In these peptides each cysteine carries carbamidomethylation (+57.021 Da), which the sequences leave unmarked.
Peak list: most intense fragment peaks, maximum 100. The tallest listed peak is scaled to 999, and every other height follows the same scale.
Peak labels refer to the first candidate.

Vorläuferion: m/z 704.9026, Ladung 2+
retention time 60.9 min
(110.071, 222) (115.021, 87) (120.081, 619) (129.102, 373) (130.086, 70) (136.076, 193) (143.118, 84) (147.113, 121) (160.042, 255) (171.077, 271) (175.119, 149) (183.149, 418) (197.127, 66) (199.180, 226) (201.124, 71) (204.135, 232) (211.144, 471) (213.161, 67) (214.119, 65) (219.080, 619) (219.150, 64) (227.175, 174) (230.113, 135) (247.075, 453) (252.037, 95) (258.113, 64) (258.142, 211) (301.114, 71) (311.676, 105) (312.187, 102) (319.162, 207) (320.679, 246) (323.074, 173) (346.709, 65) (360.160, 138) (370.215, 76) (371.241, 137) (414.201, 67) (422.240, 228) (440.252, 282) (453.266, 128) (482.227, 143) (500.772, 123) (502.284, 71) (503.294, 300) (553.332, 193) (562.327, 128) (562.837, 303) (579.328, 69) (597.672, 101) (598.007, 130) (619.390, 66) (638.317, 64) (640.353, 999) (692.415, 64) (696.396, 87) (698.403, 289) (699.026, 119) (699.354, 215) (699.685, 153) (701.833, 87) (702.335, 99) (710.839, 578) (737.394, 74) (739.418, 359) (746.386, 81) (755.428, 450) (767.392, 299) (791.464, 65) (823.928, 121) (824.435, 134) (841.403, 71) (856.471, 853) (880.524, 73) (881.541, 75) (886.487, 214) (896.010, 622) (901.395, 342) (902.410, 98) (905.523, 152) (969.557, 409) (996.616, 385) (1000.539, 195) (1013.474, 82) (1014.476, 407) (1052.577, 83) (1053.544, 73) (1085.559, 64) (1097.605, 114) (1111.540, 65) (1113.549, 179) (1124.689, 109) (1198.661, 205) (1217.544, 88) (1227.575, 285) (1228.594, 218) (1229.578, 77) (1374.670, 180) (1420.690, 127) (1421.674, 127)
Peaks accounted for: 175.119 = y1 +R; 371.241 = y3 +PV; 502.284 = y4 +M; 698.403 = y6 +PV; 755.428 = y7 +G; 856.471 = y8 +T; 969.557 = y9 +L; 1097.605 = y10 +Q; 1198.661 = y11 +T; 211.144 = b2 +[Delta:H(2)C(2)]-LA; 312.187 = b3 +T; 440.252 = b4 +Q; 553.332 = b5 +L; 422.240 = b4-H2O; 183.149 = a2; 696.396 = precursor-NH3++
Match: [Delta:H(2)C(2)]-LATQLTGPVMPVR (good)
PTMs: an acetaldehyde adduct on the N-terminus
Explained intensity: 22%
Backbone bonds with an ion: 9 of 12
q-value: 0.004
Taxon: Homo sapiens
Precursor neutral mass: 1407.791 Da
Order not shown by the fragments: L1-A2, P8-V9, P11-V12

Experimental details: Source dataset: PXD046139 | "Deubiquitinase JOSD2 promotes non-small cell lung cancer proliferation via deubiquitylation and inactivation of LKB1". The sample comes from Homo sapiens. Sample conditions: material: cell lysate affinity pull-down. The sample was digested using trypsin. Instrument = Q Exactive Plus; fragmentation = HCD.